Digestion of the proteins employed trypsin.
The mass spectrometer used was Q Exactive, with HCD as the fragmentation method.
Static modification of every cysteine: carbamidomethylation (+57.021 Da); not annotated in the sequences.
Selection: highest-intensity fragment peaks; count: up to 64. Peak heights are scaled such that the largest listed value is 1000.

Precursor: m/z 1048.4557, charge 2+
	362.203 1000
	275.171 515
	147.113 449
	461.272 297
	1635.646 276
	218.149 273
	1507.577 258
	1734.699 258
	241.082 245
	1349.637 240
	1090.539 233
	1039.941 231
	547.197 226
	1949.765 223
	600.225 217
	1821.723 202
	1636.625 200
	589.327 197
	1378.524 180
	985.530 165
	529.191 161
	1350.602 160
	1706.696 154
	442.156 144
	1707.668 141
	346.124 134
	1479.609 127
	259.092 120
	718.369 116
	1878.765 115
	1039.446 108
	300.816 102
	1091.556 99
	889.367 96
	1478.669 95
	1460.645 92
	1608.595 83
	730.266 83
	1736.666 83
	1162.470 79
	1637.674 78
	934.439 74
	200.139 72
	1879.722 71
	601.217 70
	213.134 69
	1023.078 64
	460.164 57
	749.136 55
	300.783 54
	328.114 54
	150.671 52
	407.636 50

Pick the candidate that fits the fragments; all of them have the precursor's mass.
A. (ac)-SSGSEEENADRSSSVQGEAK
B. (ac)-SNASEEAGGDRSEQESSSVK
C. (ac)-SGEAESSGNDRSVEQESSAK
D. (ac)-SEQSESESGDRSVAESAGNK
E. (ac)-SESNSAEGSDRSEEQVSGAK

Select E ((ac)-SESNSAEGSDRSEEQVSGAK).

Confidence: 99%
Assignments: y4 362.203, y3 275.171, y1 147.113, y5 461.272, b15 1635.646, y2 218.149, b14 1507.577, b16 1734.699, b2-18 241.082, y13 1349.637, y10 1090.539, precursor-17^2 1039.941, b5 547.197, b19 1949.765, b6-18 600.225, b17 1821.723, y6 589.327, b13 1378.524, b5-18 529.191, a16 1706.696, b4-18 442.156, b3 346.124, b2 259.092, y7 718.369, b18 1878.765, precursor-18^2 1039.446, y14 1478.669, y14-18 1460.645, b7-17 730.266, b11 1162.470, y9 934.439, y2-18 200.139, b6-17 601.217, b4 460.164, b3-18 328.114